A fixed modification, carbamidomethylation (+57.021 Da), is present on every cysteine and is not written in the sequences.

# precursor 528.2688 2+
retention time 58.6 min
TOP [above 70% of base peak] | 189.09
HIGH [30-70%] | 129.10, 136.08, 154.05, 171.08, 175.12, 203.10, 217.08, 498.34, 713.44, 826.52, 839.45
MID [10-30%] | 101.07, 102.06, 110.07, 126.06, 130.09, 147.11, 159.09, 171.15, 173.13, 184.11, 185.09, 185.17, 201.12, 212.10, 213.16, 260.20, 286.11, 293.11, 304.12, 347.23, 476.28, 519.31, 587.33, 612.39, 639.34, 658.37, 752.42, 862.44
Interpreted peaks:
147.11 y1 +K
260.20 y2 +L
347.23 y3 +S
476.28 y4 +E
639.34 y5 +Y
752.42 y6 +L
839.45 y7 +S
217.08 b2 +SE
304.12 b3 +S
129.10 y1-H2O
130.09 y1-NH3
286.11 b3-H2O
189.09 a2
102.06 immonium E
136.08 immonium Y
Candidate sequences:
1) SESLYESLK, probability 0.99
Modifications: none
Calculated monoisotopic mass: 1054.5183 Da
Cleavages seen: 7 of 8
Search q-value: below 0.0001
Protein: 26S proteasome regulatory subunit RPN2 (RPN2, Q5A3L0)
Taxon: Candida albicans
Observed mass: 1054.523 Da

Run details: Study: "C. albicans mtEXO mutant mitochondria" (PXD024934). The sample derives from Candida albicans. The sample: material: isolated mitochondria; extract: FASP trypsin digest. Peptides were produced with trypsin as the protease. Instrument: LTQ Orbitrap Elite, HCD.